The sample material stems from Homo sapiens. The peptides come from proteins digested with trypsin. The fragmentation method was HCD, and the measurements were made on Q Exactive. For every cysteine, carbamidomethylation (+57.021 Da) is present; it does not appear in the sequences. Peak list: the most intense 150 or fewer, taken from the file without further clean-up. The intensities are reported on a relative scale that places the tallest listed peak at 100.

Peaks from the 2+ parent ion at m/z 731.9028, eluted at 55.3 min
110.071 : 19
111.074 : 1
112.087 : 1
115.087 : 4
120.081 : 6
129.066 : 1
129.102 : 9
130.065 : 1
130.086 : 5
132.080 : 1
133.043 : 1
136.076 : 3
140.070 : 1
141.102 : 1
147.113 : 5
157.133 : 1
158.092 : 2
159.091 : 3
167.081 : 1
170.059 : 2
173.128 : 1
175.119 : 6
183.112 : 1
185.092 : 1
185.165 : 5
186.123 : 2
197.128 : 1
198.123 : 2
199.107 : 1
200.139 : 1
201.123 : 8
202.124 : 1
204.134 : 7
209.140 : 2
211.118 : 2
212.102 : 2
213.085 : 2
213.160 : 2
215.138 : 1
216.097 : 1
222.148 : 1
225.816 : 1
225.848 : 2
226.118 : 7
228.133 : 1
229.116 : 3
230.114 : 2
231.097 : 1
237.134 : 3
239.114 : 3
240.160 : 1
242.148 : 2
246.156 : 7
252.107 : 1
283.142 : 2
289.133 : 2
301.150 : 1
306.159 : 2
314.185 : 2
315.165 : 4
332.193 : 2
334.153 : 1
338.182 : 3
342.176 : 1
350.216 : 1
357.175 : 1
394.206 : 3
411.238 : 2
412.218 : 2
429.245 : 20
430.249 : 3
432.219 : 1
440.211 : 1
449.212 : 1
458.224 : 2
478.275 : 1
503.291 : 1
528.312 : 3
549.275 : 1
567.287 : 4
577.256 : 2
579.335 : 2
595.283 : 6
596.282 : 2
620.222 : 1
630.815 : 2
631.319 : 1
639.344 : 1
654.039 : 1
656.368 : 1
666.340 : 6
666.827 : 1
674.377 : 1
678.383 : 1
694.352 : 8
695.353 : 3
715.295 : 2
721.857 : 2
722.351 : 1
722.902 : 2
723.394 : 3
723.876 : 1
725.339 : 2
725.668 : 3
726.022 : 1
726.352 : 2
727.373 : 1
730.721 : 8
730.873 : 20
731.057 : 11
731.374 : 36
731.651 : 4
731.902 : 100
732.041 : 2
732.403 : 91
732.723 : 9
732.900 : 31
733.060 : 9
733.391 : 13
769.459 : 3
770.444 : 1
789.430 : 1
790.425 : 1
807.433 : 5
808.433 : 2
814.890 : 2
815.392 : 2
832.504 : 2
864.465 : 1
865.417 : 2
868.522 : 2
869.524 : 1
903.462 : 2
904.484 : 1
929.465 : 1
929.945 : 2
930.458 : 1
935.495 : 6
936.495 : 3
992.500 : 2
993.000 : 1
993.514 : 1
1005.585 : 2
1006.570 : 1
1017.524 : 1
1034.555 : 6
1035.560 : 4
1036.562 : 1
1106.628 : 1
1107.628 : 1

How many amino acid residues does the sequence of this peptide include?
Residue count: 13.

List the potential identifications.
DLQTHVIQVPQGK [99%]

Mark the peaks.
y1 (147.113) | y2 (204.134) | y3 (332.193) | y4 (429.245) | y5 (528.312) | y6 (656.368) | y7 (769.459) | y8 (868.522) | y9 (1005.585) | y9++ (503.291) | y10 (1106.628) | b2 (229.116) | b3 (357.175) | b4 (458.224) | b5 (595.283) | b6 (694.352) | b7 (807.433) | b8 (935.495) | b9 (1034.555) | y1-H2O (129.102) | y1-NH3 (130.086) | y2-H2O (186.123) | y3-H2O (314.185) | y3-NH3 (315.165) | y4-NH3 (412.218) | y6-NH3 (639.344) | b4-H2O (440.211) | b7-H2O (789.430) | b9-NH3 (1017.524) | a2 (201.123) | a5 (567.287) | a9 (1006.570) | parent-H2O++ (722.902) | parent-NH3++ (723.394) | parent++ (731.902) | int(VI-CO) (185.165) | int(VP) (197.128) | int(PQ-CO) (198.123) | int(QV-CO) (200.139) | int(HV-CO) (209.140) | int(TH-CO) (211.118) | int(QT-H2O) (212.102) | int(VI) (213.160) | int(PQ) (226.118) | int(QV) (228.133) | int(QT) (230.114) | int(HV) (237.134) | int(TH) (239.114) | int(LQ) (242.148) | int(PQG) (283.142) | int(THV) (338.182) | int(HVI) (350.216) | int(HVIQ) (478.275) | imm H (110.071) | imm H isotope (111.074) | y4 isotope (430.249) | b5 isotope (596.282) | b6 isotope (695.353) | parent++ isotope (732.403) | parent++ 2nd isotope (732.900) | b7 isotope (808.433) | y8 isotope (869.524) | b8 isotope (936.495) | b9 isotope (1035.560) | b9 2nd isotope (1036.562) | y10 isotope (1107.628)

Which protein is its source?
PHD finger protein 10 (PHF10, Q8WUB8), residues 227 to 239.